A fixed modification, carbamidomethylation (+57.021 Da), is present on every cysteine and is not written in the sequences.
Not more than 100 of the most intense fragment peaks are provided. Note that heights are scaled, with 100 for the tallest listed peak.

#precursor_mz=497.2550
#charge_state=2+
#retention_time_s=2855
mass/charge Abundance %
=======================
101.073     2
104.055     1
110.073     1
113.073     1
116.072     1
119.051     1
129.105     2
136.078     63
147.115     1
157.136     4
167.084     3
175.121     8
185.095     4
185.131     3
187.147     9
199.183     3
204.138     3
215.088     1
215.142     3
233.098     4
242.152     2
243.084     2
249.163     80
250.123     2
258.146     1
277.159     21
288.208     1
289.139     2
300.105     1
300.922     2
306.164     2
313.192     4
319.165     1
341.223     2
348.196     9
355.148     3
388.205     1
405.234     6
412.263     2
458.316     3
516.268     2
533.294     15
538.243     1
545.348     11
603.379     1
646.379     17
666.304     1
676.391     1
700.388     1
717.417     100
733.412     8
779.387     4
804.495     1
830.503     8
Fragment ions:
y1 +R	175.121
y2 +L	288.208
y4 +GL	458.316
y5 +S	545.348
y6 +M	676.391
y7 +G	733.412
b2-H2O	243.084
b3-H2O	300.105
a2	233.098
immonium M	104.055
Peptide call: EMGMSGLLR
Probability: 90%
Alternative assignments: -
Precursor mass error: +17.2 ppm
Matched intensity: 9%
Backbone bonds with an ion: 6 of 8
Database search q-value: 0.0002
Source protein: Octanoyl-[GcvH]:protein N-octanoyltransferase (lipL, A0A2X0QNN1)
Protein's organism: Brochothrix thermosphacta
Neutral mass: 992.495 Da
Residues whose order the peaks leave open: E1-M2, G6-L7

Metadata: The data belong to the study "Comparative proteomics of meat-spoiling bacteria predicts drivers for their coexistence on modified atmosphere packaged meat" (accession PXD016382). Experimental condition: material: bacterial cells; medium: meat simulation medium; time: exponential growth phase. The peptides come from proteins digested with trypsin. Fragment spectra were generated by HCD and measured on Q Exactive HF-X.